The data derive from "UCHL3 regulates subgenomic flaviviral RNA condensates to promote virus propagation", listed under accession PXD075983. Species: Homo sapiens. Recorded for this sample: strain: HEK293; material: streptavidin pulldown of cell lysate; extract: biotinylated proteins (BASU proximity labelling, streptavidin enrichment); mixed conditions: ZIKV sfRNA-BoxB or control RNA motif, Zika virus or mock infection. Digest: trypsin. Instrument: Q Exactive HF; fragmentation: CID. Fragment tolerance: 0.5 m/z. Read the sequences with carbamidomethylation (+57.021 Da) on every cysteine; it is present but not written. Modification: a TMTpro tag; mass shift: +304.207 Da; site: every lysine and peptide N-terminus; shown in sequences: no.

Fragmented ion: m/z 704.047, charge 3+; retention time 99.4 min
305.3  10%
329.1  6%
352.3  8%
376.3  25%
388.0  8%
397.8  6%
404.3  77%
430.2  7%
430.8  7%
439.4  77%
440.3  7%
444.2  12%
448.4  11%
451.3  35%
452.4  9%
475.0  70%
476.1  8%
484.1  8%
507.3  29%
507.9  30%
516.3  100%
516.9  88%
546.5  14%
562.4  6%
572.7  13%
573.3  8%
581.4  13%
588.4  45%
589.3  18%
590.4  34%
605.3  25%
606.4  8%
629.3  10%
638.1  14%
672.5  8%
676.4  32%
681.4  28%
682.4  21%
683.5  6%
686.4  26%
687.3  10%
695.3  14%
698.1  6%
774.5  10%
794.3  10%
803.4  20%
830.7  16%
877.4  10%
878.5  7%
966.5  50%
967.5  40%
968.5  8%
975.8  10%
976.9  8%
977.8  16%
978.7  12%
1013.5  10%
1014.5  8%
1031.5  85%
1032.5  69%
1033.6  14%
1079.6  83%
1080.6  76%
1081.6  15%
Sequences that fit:
1. NFDLTAIPCAN(deam)HK - very likely, 95%
Modifications: deamidation on N11
Precursor neutral mass: 2109.119 Da
Peak identities:
* 451.3 = y1+
* 588.4 = y2+
* 352.3 = y3++
* 774.5 = y4+
* 1031.5 = y6+
* 516.3 = y6++
* 572.7 = y7++
* 681.4 = b3+
* 794.3 = b4+
* 397.8 = b4++
* 966.5 = b6+
* 484.1 = b6++
* 1079.6 = b7+
* 830.7 = b12++
* 686.4 = y3-NH3+
* 877.4 = b5-H2O+
* 475.0 = b6-H2O++
* 695.3 = b10-H2O++
* 698.1 = parent-H2O+++
* 452.4 = y1+ iso1
* 589.3 = y2+ iso1
* 687.3 = y3-NH3+ iso1
* 1032.5 = y6+ iso1